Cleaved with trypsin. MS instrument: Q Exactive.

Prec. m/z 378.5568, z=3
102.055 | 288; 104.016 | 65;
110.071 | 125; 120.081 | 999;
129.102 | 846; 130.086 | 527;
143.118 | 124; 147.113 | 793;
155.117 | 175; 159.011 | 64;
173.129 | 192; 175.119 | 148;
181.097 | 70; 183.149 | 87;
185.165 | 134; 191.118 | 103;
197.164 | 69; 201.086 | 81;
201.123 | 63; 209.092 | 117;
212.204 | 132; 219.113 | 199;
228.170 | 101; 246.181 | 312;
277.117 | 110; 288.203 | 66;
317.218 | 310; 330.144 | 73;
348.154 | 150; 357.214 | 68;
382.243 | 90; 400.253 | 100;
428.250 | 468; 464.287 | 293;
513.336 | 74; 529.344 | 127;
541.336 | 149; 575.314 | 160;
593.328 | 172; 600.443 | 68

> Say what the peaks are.
147.113 (y1 +K); 246.181 (y2 +V); 317.218 (y3 +A); 464.287 (y4 +F); 593.328 (y5 +E); 228.170 (b2 +KV); 357.214 (b3 +E); 428.250 (b4 +A); 541.336 (b5 +I); 129.102 (y1-18); 130.086 (y1-17); 575.314 (y5-18); 400.253 (a4); 513.336 (a5); 191.118 (internal FA-28); 201.086 (internal EA); 219.113 (internal FA); 277.117 (internal EF); 330.144 (internal EFA-18); 348.154 (internal EFA); 102.055 (Imm-E); 120.081 (Imm-F)

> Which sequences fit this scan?
KVEAIEFAVK [secure, 99%]

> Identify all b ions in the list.
b2, b3, b4 and b5.

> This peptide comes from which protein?
Putative pyruvate, phosphate dikinase regulatory protein (yqfL, P54470), residues 123 to 132.